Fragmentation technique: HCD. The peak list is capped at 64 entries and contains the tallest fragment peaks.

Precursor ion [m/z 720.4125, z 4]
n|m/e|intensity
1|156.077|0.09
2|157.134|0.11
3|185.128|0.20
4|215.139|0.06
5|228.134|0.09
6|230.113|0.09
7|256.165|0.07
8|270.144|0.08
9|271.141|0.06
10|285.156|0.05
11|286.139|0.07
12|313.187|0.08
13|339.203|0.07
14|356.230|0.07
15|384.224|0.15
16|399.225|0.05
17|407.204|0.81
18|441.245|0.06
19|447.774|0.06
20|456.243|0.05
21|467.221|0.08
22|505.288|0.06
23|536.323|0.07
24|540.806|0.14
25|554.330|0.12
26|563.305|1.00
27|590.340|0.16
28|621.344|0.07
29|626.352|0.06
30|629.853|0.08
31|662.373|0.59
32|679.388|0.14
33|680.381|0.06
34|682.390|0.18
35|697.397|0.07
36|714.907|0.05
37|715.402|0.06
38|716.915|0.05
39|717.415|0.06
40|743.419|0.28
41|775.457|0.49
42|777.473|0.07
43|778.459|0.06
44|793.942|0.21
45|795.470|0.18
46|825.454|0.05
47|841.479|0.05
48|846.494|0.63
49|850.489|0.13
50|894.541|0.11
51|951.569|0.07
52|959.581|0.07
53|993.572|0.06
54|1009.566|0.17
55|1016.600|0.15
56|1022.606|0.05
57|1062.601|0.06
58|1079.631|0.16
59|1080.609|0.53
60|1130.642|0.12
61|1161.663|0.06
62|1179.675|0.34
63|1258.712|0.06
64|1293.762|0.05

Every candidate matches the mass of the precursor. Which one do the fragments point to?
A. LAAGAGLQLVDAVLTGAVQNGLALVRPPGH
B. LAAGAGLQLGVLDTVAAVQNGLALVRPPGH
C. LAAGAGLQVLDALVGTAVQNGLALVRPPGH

Answer: A (LAAGAGLQLVDAVLTGAVQNGLALVRPPGH). The counts of b and y ions that match are 28 for A, 24 for B and 24 for C.

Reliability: 99%
Explained peaks:
* 563.305 = y5
* 407.204 = y4
* 846.494 = y8
* 662.373 = y6
* 1080.609 = b12
* 775.457 = y7
* 1179.675 = b13
* 743.419 = y15(2+)
* 793.942 = y16(2+)
* 185.128 = b2
* 795.470 = b9
* 682.390 = b8
* 1009.566 = b11
* 384.224 = b5
* 1016.600 = y10
* 679.388 = y13(2+)
* 850.489 = y17(2+)
* 1130.642 = y11
* 554.330 = b7
* 157.134 = a2
* 894.541 = b10
* 230.113 = internal TGA
* 228.134 = internal VQ
* 156.077 = y1
* 629.853 = y12(2+)
* 313.187 = b4
* 959.581 = y9
* 286.139 = internal VDA
* 256.165 = b3
* 536.323 = b7-H2O
* 356.230 = a5
* 621.344 = y12-NH3(2+)
* 715.402 = y14(2+) 13C
* 441.245 = b6
* 1062.601 = b12-H2O
* 271.141 = internal AAGA
* 215.139 = internal LT
* 1161.663 = b13-H2O
* 1258.712 = y12
* 456.243 = internal QLVD
* 841.479 = y17-H2O(2+)
* 399.225 = internal LVDA
* 714.907 = y14(2+)
* 285.156 = internal NGL